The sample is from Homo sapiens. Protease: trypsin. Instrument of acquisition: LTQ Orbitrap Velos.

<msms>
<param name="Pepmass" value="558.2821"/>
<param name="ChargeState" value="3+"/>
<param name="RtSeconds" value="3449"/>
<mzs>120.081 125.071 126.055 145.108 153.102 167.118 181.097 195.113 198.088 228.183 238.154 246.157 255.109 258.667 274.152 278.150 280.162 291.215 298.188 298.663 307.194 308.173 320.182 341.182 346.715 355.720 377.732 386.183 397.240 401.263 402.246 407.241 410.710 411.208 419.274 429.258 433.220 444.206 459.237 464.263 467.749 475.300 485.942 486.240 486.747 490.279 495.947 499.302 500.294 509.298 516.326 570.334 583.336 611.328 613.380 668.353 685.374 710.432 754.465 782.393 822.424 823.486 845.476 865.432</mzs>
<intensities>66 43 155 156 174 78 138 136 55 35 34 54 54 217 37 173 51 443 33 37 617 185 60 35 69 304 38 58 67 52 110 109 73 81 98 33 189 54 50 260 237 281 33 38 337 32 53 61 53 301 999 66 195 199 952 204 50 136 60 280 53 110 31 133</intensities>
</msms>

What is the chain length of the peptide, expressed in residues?
Residues: 12.

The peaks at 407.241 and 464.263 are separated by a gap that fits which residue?
Peak-to-peak difference 57.022; matches glycine (G), residue mass 57.021.

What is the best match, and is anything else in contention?
[iTRAQ4plex]-YVGFGNT[Phospho]PPPQK[iTRAQ4plex] (prob. 99%)

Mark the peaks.
120.081 → immonium F
145.108 → tag ion
167.118 → internal PP-CO
195.113 → internal PP
258.667 → y3++
291.215 → y1
307.194 → y4++
308.173 → b1
355.720 → y5++
397.240 → y6-H3PO4++
401.263 → y2-H2O
402.246 → y2-NH3
407.241 → b2
419.274 → y2
464.263 → b3
499.302 → y3-NH3
516.326 → y3
583.336 → a4
611.328 → b4
613.380 → y4
668.353 → b5
710.432 → y5
782.393 → b6
865.432 → b7-H3PO4

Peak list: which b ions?
b1, b2, b3, b4, b5 and b6.

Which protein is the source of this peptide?
ADP-ribosylation factor GTPase-activating protein 1 (ARFGAP1, Q8N6T3), residues 183 to 194.